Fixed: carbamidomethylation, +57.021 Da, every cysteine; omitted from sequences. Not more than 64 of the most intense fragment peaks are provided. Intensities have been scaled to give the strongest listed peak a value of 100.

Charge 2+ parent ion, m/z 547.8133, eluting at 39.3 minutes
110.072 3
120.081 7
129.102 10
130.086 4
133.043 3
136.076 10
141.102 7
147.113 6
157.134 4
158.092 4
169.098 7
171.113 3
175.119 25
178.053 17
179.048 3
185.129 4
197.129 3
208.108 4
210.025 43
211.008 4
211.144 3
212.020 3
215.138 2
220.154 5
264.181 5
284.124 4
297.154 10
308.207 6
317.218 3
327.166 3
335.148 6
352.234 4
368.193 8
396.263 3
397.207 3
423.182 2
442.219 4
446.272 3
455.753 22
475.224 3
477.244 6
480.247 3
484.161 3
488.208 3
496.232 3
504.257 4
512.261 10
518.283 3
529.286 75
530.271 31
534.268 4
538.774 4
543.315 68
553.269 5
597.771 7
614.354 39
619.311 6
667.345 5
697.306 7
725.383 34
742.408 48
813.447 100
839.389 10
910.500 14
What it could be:
#1 LAPAQAPEGLK, 99%
Chemical formula: C49H83N13O15 | Explained intensity: 52% | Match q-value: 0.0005 | Protein: peptide-methionine (S)-S-oxide reductase (CHLRE_08g380300v5, A0A2K3DI00) | Taxon: Chlamydomonas reinhardtii | Precursor neutral mass: 1093.612 Da | Residues whose order the peaks leave open: L1-A2, P7-E8, G9-L10
Interpreted peaks:
| m/z | ion |
|---|---|
| 129.102 | y1-H2O |
| 130.086 | y1-NH3 |
| 141.102 | AP-CO internal |
| 147.113 | y1 |
| 157.134 | a2 |
| 169.098 | AP internal |
| 171.113 | GL internal |
| 185.129 | b2 |
| 284.124 | PEG internal |
| 297.154 | PAQ internal |
| 317.218 | y3 |
| 368.193 | APAQ internal |
| 397.207 | PEGL internal |
| 455.753 | y9++ |
| 543.315 | y5 |
| 614.354 | y6 |
| 725.383 | y7-NH3 |
| 742.408 | y7 |
| 813.447 | y8 |
| 910.500 | y9 |

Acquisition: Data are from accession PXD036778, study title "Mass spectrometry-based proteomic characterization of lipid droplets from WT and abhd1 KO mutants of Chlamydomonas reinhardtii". Sample species: Chlamydomonas reinhardtii. Sample details: material: isolated lipid droplets; treatment: nitrogen starvation; genotype: abhd1-1 knockout. The proteins underwent trypsin digestion. The instrument was Q Exactive HF.